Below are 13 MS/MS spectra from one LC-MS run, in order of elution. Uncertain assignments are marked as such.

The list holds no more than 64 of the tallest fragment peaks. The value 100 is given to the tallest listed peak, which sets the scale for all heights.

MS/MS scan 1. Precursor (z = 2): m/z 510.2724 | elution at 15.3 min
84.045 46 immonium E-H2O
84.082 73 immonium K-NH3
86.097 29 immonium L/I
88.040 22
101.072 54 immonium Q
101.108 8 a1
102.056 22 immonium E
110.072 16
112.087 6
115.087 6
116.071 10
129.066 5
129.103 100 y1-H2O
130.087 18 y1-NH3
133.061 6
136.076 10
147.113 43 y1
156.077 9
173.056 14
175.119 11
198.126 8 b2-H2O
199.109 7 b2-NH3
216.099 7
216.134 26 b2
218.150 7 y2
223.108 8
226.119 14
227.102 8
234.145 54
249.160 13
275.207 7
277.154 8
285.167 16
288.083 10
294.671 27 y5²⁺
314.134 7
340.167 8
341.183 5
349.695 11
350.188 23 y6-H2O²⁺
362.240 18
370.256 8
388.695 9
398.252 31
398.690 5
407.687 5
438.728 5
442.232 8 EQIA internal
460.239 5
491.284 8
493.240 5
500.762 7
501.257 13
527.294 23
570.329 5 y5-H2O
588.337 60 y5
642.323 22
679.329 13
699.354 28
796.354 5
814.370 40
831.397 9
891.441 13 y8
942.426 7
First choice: KSSEEQIAK
Match confidence: 0.99
Modifications: none | Molecular formula: C42H74N12O17 | Explained intensity: 51% | Order taken from the database: S3-E4, E5-I7

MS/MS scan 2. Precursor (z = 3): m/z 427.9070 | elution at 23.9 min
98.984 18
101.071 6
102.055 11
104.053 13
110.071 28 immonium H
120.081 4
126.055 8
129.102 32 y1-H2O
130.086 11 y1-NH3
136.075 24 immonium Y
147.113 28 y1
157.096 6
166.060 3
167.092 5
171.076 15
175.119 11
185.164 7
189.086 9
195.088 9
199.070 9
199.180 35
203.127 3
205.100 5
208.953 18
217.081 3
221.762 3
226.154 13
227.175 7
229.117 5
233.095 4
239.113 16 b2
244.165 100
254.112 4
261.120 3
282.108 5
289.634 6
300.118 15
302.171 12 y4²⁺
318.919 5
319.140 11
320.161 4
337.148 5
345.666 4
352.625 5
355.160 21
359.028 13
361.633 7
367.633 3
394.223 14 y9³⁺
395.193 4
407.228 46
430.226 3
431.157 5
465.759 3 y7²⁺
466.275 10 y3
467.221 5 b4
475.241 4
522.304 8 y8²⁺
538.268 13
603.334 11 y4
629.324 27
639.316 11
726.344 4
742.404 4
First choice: THIDVIHYRK
Match confidence: 0.99
Modifications: none | Molecular formula: C58H92N18O15 | Explained intensity: 27% | Order taken from the database: V5-I6, Y8-R9
Likely interfering peptide: ESTMYPK, 2+, precursor 428.20. Ions: b2 217.081, y2 244.165, y3 407.228, y4 538.268, y5 639.316, y6 726.344

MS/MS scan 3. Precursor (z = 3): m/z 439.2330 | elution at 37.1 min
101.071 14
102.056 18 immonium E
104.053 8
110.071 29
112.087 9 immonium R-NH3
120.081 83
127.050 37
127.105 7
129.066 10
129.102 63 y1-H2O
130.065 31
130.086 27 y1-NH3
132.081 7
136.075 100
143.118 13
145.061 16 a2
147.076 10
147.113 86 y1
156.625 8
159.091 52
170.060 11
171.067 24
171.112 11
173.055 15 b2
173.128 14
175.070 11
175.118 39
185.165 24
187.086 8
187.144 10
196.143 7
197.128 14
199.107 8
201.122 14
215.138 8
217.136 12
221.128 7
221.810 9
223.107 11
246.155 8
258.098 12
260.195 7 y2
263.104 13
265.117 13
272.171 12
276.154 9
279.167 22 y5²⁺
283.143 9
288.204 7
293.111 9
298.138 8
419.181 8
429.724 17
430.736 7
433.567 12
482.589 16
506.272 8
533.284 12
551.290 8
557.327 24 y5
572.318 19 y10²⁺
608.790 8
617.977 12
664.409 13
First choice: GDTDRLTPEALK
Match confidence: 0.90
Modifications: none | Molecular formula: C55H94N16O21 | Explained intensity: 26% | Order taken from the database: G1-D2, T3-T7, P8-A10

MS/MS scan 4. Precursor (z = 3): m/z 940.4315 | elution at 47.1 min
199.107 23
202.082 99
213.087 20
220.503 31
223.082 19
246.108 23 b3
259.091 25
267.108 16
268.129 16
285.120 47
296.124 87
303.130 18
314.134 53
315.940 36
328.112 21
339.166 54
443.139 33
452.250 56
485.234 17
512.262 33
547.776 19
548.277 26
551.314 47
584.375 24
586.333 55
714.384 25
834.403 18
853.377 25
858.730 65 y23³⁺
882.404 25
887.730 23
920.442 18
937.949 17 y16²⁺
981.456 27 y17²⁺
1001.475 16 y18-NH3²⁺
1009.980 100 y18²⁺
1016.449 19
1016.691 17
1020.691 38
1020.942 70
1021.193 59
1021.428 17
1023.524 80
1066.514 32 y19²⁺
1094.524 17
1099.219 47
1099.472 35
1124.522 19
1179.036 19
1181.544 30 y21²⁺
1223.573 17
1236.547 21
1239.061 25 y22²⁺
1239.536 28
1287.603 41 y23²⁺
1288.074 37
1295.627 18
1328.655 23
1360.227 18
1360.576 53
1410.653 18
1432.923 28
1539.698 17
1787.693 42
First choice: SASPDDDLGSSNWEAADLGNEERKQK
Match confidence: 0.90
Modifications: none | Molecular formula: C115H179N35O48 | Explained intensity: 18% | Order taken from the database: S1-S3, S11-K26

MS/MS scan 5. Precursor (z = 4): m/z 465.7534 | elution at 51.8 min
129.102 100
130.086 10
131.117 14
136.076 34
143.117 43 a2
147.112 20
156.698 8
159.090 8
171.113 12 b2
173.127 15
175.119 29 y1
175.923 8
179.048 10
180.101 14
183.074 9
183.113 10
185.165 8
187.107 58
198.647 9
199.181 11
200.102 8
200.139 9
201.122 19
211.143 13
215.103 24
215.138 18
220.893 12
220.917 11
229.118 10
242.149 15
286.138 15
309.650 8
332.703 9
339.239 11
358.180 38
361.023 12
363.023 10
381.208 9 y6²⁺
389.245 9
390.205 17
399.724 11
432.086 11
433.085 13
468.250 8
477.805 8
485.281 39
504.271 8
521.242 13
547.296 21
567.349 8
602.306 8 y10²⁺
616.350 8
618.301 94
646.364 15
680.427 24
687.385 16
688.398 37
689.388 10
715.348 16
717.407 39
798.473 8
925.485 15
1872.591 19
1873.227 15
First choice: AVMKQVEEALHQLHAR
Match confidence: 0.50
Alternative assignments: another sequence or form - 0.50

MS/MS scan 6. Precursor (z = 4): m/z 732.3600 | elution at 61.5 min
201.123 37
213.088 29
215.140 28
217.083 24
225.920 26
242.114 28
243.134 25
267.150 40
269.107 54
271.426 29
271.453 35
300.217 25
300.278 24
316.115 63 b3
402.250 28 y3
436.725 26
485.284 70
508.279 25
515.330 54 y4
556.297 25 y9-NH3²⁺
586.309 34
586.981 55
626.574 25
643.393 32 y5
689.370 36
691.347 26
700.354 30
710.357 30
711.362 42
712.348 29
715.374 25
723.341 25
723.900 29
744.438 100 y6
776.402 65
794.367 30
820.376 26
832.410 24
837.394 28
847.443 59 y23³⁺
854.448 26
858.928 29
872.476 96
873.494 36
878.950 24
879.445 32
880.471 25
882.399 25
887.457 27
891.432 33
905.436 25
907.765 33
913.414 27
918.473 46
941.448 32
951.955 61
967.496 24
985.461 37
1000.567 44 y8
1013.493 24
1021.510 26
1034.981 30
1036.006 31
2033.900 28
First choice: ADEASELACPTPKEDGLAQQQTQLNLR
Match confidence: 0.90
Modifications: none | Molecular formula: C121H200N36O46S | Explained intensity: 18% | Order taken from the database: A1-E3, S5-Q19, N25-R27

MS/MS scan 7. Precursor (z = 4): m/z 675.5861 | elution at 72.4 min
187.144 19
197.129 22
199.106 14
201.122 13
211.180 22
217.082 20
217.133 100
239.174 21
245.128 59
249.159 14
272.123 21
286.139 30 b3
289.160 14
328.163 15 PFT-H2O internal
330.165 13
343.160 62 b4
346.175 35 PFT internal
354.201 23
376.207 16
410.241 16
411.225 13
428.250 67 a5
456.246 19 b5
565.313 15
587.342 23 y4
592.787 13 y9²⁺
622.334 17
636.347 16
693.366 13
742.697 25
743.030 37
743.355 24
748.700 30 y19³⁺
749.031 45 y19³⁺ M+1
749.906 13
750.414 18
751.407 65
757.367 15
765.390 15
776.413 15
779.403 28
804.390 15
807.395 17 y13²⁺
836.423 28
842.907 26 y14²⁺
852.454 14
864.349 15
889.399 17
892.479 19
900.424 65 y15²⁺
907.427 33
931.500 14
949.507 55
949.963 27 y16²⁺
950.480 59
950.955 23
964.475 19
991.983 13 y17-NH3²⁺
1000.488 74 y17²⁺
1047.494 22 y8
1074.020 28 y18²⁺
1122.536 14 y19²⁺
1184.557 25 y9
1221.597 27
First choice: GLDGIPFTVDATSQIHCIEDFHRK
Match confidence: 0.99
Modifications: none | Molecular formula: C119H183N33O37S | Explained intensity: 38% | Order taken from the database: G1-D3, T12-I15, C17-D20, F21-K24
Likely interfering peptide: VGDFGDAINWPTPGEIAHK, 3+, precursor 675.33. Ions: b3 272.123, y7 751.407, y8 852.454, b9 889.399, y9 949.507

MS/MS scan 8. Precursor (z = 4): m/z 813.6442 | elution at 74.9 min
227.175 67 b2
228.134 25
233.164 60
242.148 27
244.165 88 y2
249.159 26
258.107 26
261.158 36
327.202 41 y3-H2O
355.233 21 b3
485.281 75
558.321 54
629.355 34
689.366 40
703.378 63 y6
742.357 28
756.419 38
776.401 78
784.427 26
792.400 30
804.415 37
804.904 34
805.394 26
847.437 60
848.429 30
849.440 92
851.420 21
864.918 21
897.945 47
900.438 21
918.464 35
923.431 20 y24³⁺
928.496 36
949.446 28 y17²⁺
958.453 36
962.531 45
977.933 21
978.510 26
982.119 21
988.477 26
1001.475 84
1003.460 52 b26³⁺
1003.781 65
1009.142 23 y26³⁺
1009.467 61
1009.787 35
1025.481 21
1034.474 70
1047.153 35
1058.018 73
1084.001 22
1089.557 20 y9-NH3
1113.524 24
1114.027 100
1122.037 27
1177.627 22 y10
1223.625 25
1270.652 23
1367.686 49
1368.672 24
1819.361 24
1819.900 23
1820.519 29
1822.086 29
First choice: ILQEYVEHQVDDAMM(ox)ANAAQKFPFNTPK
Match confidence: 0.50
Alternative assignments: ILQEYVEHQVDDAM(ox)MANAAQKFPFNTPK - 0.40

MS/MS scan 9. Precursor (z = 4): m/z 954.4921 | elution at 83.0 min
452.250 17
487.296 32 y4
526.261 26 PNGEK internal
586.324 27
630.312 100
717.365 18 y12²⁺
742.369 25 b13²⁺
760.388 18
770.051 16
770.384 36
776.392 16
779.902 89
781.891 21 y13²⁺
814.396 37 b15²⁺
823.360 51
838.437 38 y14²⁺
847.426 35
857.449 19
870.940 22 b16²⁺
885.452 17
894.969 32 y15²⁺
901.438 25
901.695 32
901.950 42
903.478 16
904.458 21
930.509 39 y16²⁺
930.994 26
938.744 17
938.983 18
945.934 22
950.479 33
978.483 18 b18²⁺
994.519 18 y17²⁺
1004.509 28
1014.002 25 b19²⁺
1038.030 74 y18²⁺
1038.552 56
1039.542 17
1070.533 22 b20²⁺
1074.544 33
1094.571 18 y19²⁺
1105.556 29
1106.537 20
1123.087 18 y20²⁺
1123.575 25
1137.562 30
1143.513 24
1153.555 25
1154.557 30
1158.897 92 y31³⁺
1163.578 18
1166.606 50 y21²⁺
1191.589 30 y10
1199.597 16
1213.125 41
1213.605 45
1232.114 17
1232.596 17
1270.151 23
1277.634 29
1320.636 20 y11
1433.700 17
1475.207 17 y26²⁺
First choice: IVKPNGEKPDEFESGISQALLELEM(ox)NSDLKAQLR
Match confidence: 0.90
Modifications: oxidation on M25 | Molecular formula: C165H272N44O57S | Explained intensity: 36% | Order taken from the database: I1-K3, P4-K8, P9-E13, M25-K30, A31-R34

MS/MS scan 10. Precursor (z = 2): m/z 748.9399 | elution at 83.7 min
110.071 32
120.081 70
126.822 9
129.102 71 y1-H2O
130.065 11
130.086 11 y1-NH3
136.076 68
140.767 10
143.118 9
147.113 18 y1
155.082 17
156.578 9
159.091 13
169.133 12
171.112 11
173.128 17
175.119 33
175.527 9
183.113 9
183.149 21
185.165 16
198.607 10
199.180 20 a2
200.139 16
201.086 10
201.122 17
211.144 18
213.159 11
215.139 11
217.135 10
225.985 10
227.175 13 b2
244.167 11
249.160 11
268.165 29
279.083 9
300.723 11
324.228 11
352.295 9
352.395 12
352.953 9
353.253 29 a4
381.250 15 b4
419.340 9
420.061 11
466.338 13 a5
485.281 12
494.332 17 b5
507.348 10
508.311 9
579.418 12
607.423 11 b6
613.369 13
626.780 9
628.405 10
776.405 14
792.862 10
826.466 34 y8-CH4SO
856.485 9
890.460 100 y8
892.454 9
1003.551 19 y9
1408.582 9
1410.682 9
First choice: LLGPLLPASDLM(ox)LK
Match confidence: 0.90
Modifications: oxidation on M12 | Molecular formula: C69H121N15O19S | Explained intensity: 33% | Order taken from the database: G3-P4, P7-L13

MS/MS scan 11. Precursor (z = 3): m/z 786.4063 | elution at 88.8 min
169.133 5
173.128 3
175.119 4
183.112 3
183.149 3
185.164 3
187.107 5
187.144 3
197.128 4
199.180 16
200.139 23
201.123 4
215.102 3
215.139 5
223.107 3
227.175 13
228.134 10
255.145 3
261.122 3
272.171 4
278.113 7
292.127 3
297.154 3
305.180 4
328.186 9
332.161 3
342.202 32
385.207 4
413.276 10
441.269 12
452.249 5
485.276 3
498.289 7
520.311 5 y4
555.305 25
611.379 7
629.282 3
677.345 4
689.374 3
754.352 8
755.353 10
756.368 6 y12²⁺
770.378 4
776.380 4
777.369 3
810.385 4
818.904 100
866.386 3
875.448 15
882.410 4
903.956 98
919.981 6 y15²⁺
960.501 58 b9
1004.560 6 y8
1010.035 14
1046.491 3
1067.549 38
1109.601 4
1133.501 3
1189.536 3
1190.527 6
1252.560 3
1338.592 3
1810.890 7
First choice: AAYNVTLLNFMDPQKMPYLK
Match confidence: 0.90
Modifications: none | Molecular formula: C109H169N25O29S2 | Explained intensity: 12% | Order taken from the database: A1-V5, T6-L8, F10-D12, P13-M16, P17-K20
Likely interfering peptide: NISANEFLEFGSYQGNMFGTK, 3+, precursor 785.36. Ions: b2 228.134, y3 305.180, y4 452.249, b6 629.282, y7 754.352, y8 882.410

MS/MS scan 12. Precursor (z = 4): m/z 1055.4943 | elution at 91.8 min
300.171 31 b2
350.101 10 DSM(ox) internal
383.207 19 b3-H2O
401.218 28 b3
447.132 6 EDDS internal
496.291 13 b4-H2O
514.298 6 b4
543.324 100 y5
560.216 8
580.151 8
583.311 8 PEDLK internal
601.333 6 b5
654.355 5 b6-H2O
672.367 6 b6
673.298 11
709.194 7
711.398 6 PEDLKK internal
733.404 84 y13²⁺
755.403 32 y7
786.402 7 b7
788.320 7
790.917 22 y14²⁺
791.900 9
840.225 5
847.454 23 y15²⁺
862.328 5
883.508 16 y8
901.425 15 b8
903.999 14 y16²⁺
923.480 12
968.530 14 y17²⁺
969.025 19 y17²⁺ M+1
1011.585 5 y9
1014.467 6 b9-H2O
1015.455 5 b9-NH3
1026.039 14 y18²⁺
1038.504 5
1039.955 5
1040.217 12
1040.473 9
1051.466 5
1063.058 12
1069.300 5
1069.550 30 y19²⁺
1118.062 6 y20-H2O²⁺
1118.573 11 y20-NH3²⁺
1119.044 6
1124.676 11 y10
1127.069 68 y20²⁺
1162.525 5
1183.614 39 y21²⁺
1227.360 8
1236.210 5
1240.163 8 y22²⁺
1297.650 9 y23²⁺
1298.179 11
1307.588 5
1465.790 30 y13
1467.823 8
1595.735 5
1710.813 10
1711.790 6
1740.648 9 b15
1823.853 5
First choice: LWTLSANDMEDDSM(ox)DLIDSDELLDPEDLKKPDPASLR
Match confidence: 0.85
Alternative assignments: LWTLSANDM(ox)EDDSMDLIDSDELLDPEDLKKPDPASLR - 0.10
Modifications: oxidation on M14 | Molecular formula: C179H284N44O69S2 | Explained intensity: 79% | Order taken from the database: L1-W2, M9-M14, P25-D27, P31-D32, P33-R37

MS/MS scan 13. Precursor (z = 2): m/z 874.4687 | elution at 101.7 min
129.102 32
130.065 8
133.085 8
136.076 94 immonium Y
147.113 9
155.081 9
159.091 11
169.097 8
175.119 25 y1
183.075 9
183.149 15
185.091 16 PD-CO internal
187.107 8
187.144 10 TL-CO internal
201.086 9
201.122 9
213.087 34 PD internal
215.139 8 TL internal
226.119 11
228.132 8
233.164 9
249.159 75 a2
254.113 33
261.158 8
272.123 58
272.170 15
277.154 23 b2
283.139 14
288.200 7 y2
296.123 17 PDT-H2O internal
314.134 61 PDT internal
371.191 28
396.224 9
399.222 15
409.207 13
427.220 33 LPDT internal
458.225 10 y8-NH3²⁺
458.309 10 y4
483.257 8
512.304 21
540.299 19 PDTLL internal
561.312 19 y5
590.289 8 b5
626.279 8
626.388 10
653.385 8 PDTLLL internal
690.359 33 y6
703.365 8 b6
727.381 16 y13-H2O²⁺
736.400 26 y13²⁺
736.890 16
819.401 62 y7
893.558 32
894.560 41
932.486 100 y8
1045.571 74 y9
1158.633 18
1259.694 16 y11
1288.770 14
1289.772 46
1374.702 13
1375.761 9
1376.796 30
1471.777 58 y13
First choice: YLPDTLLLEECGLLR
Match confidence: 0.99
Modifications: none | Molecular formula: C79H130N18O24S | Explained intensity: 58% | Order taken from the database: Y1-L2, P3-D4, G12-L13

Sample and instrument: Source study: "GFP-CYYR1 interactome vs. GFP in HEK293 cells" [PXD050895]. The sample was taken from Homo sapiens. The study asks which proteins interact with the previously uncharacterised protein CYYR1. HEK293 cells were transfected with GFP-CYYR1 or GFP alone, and lysates were purified on GFP-Trap resin and compared by label-free quantitative proteomics, with five biological replicates per condition. Sample details: strain: HEK293; material: cell lysate; extract: GFP-Trap affinity pull-down. Enzyme used for proteolysis: trypsin. Acquired on Q Exactive HF-X with HCD.